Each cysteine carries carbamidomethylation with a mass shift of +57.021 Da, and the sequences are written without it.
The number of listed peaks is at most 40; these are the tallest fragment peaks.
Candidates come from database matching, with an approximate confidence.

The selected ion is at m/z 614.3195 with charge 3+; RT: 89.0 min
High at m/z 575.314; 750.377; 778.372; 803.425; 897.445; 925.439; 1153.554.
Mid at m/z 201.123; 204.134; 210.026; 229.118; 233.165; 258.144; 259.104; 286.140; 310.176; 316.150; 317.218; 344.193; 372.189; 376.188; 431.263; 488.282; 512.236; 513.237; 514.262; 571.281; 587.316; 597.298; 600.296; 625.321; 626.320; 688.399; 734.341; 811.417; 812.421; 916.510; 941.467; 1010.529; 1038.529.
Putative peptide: unassigned

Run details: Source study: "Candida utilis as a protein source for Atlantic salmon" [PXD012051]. The sample derives from Salmo salar. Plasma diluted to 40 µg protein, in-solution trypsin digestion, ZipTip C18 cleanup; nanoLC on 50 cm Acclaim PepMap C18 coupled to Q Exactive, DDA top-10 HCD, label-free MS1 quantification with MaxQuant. The peptides come from proteins digested with trypsin. MS instrument: Q Exactive.